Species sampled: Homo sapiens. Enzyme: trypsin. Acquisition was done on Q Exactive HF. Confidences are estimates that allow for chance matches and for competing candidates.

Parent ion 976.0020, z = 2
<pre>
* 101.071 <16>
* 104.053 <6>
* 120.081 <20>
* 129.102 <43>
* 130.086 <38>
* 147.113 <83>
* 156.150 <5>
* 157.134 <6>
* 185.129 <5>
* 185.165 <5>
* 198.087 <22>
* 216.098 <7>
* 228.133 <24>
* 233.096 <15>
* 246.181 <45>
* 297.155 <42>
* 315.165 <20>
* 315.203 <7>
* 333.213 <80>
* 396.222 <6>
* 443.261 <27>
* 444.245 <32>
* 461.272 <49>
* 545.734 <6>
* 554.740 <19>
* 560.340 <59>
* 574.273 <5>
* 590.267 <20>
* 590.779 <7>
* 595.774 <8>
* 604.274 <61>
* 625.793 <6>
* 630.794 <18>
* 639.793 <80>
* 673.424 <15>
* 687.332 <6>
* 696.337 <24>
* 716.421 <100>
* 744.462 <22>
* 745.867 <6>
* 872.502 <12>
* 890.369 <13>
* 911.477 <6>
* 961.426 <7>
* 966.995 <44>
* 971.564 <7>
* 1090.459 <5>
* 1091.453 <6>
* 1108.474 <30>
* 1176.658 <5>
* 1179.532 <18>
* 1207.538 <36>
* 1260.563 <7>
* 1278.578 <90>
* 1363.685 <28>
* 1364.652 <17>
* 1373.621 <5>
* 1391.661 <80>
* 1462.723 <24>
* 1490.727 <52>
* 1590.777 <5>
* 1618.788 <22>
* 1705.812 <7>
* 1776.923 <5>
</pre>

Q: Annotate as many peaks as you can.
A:
y1 +K 147.113
y2 +V 246.181
y3 +S 333.213
y4 +Q 461.272
y5 +V 560.340
y6 +I 673.424
y7 +A 744.462
y11 1176.658
y13++ +VR 716.421
y17++ 911.477
b8 890.369
b10 +AF 1108.474
b10++ 554.740
b11 +V 1207.538
b11++ 604.274
b12 +A 1278.578
b12++ 639.793
b13 +I 1391.661
b13++ 696.337
b14 +V 1490.727
b14++ 745.867
b15 +Q 1618.788
b16 +S 1705.812
y1-H2O 129.102
y1-NH3 130.086
y3-H2O 315.203
y4-H2O 443.261
y4-NH3 444.245
b10-H2O 1090.459
b10-NH3 1091.453
b10-H2O++ 545.734
b12-H2O 1260.563
b12-H2O++ 630.794
b13-H2O++ 687.332
a2 233.096
precursor-H2O++ 966.995
int. AI-CO 157.134
int. AI 185.129
int. QS-H2O 198.087
int. QS 216.098
int. VQ 228.133
int. VQS-H2O 297.155
int. VQS 315.165
immonium Q 101.071
immonium M 104.053
immonium F 120.081

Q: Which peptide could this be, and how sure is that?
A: EMSGDVRDAFVAIVQSVK, confident

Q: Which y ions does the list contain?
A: y1, y2, y3, y4, y5, y6, y7, y11, y13 and y17.

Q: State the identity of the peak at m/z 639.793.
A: The m/z 639.793 peak is b12++, meaning the first 12 residues (EMSGDVRDAFVA), charge 2+.